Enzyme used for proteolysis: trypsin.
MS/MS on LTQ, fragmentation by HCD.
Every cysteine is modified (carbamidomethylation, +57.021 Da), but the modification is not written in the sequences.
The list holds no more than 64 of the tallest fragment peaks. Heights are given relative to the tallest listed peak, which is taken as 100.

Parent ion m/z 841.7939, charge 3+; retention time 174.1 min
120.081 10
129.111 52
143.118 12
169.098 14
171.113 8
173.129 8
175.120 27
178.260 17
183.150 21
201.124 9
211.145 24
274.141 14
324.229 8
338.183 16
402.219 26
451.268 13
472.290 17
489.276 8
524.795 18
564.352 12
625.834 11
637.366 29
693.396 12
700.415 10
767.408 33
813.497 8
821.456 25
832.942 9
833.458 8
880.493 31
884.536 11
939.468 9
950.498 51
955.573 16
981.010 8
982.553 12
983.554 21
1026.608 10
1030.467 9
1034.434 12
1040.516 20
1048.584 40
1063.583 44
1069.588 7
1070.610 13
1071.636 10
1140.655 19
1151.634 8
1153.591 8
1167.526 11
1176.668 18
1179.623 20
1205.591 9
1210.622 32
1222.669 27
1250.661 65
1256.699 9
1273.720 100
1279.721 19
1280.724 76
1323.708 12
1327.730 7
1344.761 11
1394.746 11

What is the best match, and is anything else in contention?
LLDRPGDIPAMAPLIEQEILYR, 99%

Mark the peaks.
175.12 y1 | 338.18 y2 | 451.27 y3 | 564.35 y4 | 693.40 y5 | 821.46 y6 | 950.50 y7 | 1063.58 y8 | 1176.67 y9 | 1273.72 y10 | 637.37 y10^2+ | 1344.76 y11 | 767.41 b7 | 880.49 b8 | 489.28 b9^2+ | 1048.58 b10 | 524.80 b10^2+ | 1179.62 b11 | 1250.66 b12 | 625.83 b12^2+ | 1256.70 y10-NH3 | 1327.73 y11-NH3 | 1151.63 a11 | 1222.67 a12 | 169.10 int(PA) | 183.15 int(IP-CO) | 211.15 int(IP) | 324.23 int(PLI)

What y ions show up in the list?
y1, y2, y3, y4, y5, y6, y7, y8, y9, y10 and y11.

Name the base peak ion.
m/z 1273.720 is labelled y10, which refers to the last 10 residues (PLIEQEILYR), charge 1+.